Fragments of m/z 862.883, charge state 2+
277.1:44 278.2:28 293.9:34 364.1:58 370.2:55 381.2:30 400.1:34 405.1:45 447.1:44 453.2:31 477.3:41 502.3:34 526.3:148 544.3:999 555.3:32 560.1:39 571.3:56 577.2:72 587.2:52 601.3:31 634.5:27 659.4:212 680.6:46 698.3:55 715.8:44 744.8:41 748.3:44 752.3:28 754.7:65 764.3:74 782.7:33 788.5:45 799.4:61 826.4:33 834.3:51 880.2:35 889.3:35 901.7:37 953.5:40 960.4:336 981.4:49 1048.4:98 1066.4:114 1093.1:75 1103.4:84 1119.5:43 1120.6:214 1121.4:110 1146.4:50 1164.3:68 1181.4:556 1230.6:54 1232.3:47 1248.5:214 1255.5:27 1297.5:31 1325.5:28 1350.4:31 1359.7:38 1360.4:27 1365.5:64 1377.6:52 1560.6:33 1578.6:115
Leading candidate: LSFEQC[Carbamidomethyl]N[Deamidated]GEDPSNVK
Match probability: 98%
Modified residues: carbamidomethylation on C6 and deamidation on N7
Chemical formula: C71H109N19O29S
Calculated monoisotopic mass: 1723.7359 Da
Share of listed intensity explained: 66%
Precursor neutral mass: 1723.751 Da
Residues whose order the peaks leave open: L1-F3, N13-V14
Peak assignments:
277.1 44 ?
278.2 28 ?
293.9 34 ?
364.1 58 ?
370.2 55 ?
381.2 30 ?
400.1 34 ?
405.1 45 ?
447.1 44 y4+
453.2 31 ?
477.3 41 b4+
502.3 34 ?
526.3 148 y5-H2O+
544.3 999 y5+
555.3 32 ?
560.1 39 ?
571.3 56 ?
577.2 72 ?
587.2 52 b5-H2O+
601.3 31 ?
634.5 27 ?
659.4 212 y6+
680.6 46 ?
698.3 55 ?
715.8 44 ?
744.8 41 ?
748.3 44 b6-NH3+
752.3 28 ?
754.7 65 ?
764.3 74 ?
782.7 33 ?
788.5 45 y7+
799.4 61 ?
826.4 33 ?
834.3 51 ?
880.2 35 b7+
889.3 35 ?
901.7 37 ?
953.5 40 ?
960.4 336 y9+
981.4 49 ?
1048.4 98 b9-H2O+
1066.4 114 b9+
1093.1 75 ?
1103.4 84 y10-NH3+
1119.5 43 ?
1120.6 214 y10+
1121.4 110 ?
1146.4 50 ?
1164.3 68 b10-NH3+
1181.4 556 b10+
1230.6 54 y11-H2O+
1232.3 47 ?
1248.5 214 y11+
1255.5 27 ?
1297.5 31 ?
1325.5 28 ?
1350.4 31 ?
1359.7 38 ?
1360.4 27 ?
1365.5 64 b12+
1377.6 52 y12+
1560.6 33 b14-H2O+
1578.6 115 b14+

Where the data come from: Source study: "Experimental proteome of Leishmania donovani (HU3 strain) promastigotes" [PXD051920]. Sample organism: Leishmania donovani. Conditions of this sample: strain: HU3; material: promastigote cells; time: mid-logarithmic growth phase; medium: RPMI with 10% fetal bovine serum and hemin. The proteins were cleaved with trypsin. Acquired on LTQ Orbitrap Velos. Fragment tolerance: 0.5 m/z.